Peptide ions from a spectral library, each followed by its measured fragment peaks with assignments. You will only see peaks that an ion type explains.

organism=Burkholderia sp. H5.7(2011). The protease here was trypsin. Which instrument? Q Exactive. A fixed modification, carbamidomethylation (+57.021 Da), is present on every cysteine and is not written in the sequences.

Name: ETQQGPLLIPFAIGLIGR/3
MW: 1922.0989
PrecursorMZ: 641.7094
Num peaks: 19
175.118 6 y(1)
217.133 29 internal PF-28
245.128 27 internal PF
316.164 27 internal PFA
458.305 5 y(4)
472.289 21 y(9)^2
515.327 44 y(5)
526.223 5 b(5)-18
628.412 25 y(6)
699.449 38 y(7)
736.357 5 b(7)-18
754.367 13 b(7)
846.510 19 y(8)
847.515 20 y(8) iso1
849.455 5 b(8)-18
850.434 6 b(8)-17
867.450 17 b(8)
943.568 94 y(9)
944.570 100 y(9) iso1
Assignment confidence: almost certain, 99%

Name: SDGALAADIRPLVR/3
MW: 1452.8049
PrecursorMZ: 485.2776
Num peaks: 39
101.072 3 internal GA-28
112.087 2 imm R-17
129.065 2 internal GA
157.134 7 internal AL-28
158.093 3 y(1)-17
173.056 4 internal DG
175.072 22 a(2)
175.119 25 y(1)
185.129 7 internal AL
203.067 33 b(2)
242.077 5 b(3)-18
242.150 6 internal GAL
244.093 5 internal DGA
256.165 1 internal ALA
258.108 2 internal AAD
260.088 31 b(3)
303.131 6 a(4)
313.115 7 b(4)-18
313.186 2 internal GALA
320.717 2 y(5)^2
331.126 7 b(4)
371.193 2 internal LAAD
377.259 100 y(6)^2
434.775 3 y(7)^2
467.296 2 y(4)-17
470.292 10 y(8)^2
497.301 2 y(9)-17^2
505.810 47 y(9)^2
562.352 60 y(10)^2
597.870 15 y(11)^2
623.399 5 y(5)-17
626.381 79 y(12)^2
674.891 2 y(13)-18^2
683.897 11 y(13)^2
736.486 5 y(6)-17
753.513 1 y(6)
851.515 6 y(7)-17
922.547 8 y(8)-17
993.588 6 y(9)-17
Assignment confidence: almost certain, 99%

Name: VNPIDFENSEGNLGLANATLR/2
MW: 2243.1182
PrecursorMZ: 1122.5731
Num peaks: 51
175.119 32 y(1)
183.150 55 internal PI-28
186.123 3 a(2)
197.093 4 b(2)-17
211.144 24 internal PI
212.102 4 internal NP
214.119 60 b(2)
229.118 3 internal ID
235.108 3 internal DF-28
263.104 3 internal DF
283.177 3 a(3)
288.202 13 y(2)
311.172 36 b(3)
325.188 11 internal NPI
326.171 100 internal PID
389.253 30 y(3)
396.262 18 a(4)
407.228 3 b(4)-17
424.253 5 b(4)
440.214 15 internal NPID
460.290 22 y(4)
473.237 13 internal PIDF
521.274 3 b(5)-18
522.255 10 b(5)-17
539.280 11 b(5)
574.333 38 y(5)
602.284 25 internal PIDFE
645.369 59 y(6)
669.325 3 b(6)-17
686.347 10 b(6)
758.450 15 y(7)
815.479 93 y(8)
928.568 30 y(9)
1007.507 27 y(19)-17^2
1008.005 47 y(19)-17^2 iso1
1042.610 18 y(10)
1099.627 54 y(11)
1100.627 68 y(11) iso1
1228.664 25 y(12)
1229.671 33 y(12) iso1
1298.693 5 y(13)-17
1315.699 30 y(13)
1316.702 46 y(13) iso1
1429.741 42 y(14)
1430.741 71 y(14) iso1
1540.775 4 y(15)-18
1541.785 17 y(15)-17
1558.793 21 y(15)
1705.830 14 y(16)
1803.840 4 y(17)-17
1820.855 14 y(17)
Assignment confidence: almost certain, 99%